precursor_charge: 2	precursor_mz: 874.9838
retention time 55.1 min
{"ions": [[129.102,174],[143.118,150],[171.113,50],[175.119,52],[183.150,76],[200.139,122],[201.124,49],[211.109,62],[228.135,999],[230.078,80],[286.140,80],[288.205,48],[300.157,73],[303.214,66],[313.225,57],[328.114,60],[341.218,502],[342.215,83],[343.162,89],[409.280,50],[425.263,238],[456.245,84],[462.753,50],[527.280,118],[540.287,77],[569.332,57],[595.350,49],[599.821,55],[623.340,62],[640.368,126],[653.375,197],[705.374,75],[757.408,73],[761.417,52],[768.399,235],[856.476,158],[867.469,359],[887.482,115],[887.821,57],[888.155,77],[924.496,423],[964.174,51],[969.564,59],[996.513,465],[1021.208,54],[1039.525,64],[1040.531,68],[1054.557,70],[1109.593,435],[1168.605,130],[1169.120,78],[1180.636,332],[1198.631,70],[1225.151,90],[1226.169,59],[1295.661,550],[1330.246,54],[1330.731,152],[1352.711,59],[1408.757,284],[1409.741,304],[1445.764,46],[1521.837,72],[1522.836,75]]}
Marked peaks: y1 +R at 175.12, y2 +L at 288.21, y3 +H at 425.26, y4 +D at 540.29, y5 +L at 653.38, y6 +D at 768.40, y7 +V at 867.47, y8 +E at 996.51, y9 +L at 1109.59, y10 +A at 1180.64, y11 +D at 1295.66, y12 +L at 1408.76, y13 +I at 1521.84, y13++ at 761.42, b2 +IN at 228.14, b3 +I at 341.22, b5 +LD at 569.33, b6 +A at 640.37, b2-NH3 at 211.11, b6-NH3 at 623.34, a2 at 200.14, a3 at 313.23, internal-LDA at 300.16, internal-NILD at 456.25, y13 isotope at 1522.84
Best candidate: INILDALEVDLDHLR [99%]
Formula: C77H129N21O25
Neutral mass: 1747.953 Da
Residues whose order the peaks leave open: I1-N2

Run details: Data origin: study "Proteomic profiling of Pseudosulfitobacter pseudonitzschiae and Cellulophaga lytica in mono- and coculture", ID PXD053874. The study's record names Cellulophaga lytica and Pseudosulfitobacter pseudonitzschiae. Sample details: material: cells from agar colonies; medium: RMAR agar (1.2% agar). The protein sample was treated with trypsin for digestion. Instrument: Orbitrap Exploris 480, HCD.